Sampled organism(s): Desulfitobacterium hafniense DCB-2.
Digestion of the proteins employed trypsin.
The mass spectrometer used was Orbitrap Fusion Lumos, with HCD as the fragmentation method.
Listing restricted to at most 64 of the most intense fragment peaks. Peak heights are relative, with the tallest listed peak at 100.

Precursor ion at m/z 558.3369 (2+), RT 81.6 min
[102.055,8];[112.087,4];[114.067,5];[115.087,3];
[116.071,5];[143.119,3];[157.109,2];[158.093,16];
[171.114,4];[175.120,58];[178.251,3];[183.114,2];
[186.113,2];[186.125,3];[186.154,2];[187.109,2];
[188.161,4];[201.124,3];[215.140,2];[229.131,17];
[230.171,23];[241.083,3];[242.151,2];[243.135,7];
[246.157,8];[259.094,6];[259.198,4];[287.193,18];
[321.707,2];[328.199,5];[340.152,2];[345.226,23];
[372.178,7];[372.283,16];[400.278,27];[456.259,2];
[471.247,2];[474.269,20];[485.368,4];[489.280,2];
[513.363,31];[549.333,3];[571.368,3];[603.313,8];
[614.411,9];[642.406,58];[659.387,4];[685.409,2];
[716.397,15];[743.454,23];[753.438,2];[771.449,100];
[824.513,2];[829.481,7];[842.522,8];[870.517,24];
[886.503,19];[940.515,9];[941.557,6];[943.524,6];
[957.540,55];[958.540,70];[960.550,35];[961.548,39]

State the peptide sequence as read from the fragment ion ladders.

The precursor appears at m/z 558.3369 with charge 2+; its neutral mass is 1114.659 Da.

Stepping through the y ions from the C-terminus, beginning from water plus a proton (19.018):
y1 175.120: +156.102 = R
y2 246.157: +71.037 = A
y3 345.226: +99.069 = V
y4 474.269: +129.043 = E
y5 603.313: +129.044 = E
y6 716.397: +113.084 = L/I
y7 829.481: +113.084 = L/I
Last y ion to MH+: 286.19 = G with the terminal +229.16

Stepping through the b ions from the N-terminus, beginning from a proton (1.007):
b1 287.193: +286.186 = G with the terminal +229.16
b2 400.278: +113.085 = L/I
b3 513.363: +113.085 = L/I
b4 642.406: +129.043 = E
b5 771.449: +129.043 = E
b6 870.517: +99.068 = V
b7 941.557: +71.040 = A
From the last b ion up to MH+ less water: 156.10 = R

Calculated mass 1114.655 Da; matched peptide (+229.16)-GILEEVAR. The masses do not tell L from I, so that choice is not read from the ladders.

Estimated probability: 0.99
Fragment matches: 102.055 imm E, 112.087 imm R-NH3, 143.119 internal VA-CO, 157.109 y1-H2O, 158.093 y1-NH3, 171.114 internal VA, 175.120 y1, 215.140 internal LE-CO, 229.131 y2-NH3, 230.171 tag ion, 241.083 internal EE-H2O, 243.135 internal LE, 246.157 y2, 259.094 internal EE, 259.198 a1, 287.193 b1, 328.199 y3-NH3, 345.226 y3, 372.178 internal LEE, 372.283 a2, 400.278 b2, 456.259 y4-H2O, 471.247 internal LEEV, 474.269 y4, 485.368 a3, 513.363 b3, 549.333 precursor-H2O 2+, 603.313 y5, 614.411 a4, 642.406 b4, 716.397 y6, 743.454 a5, 753.438 b5-H2O, 771.449 b5, 829.481 y7, 842.522 a6, 870.517 b6, 941.557 b7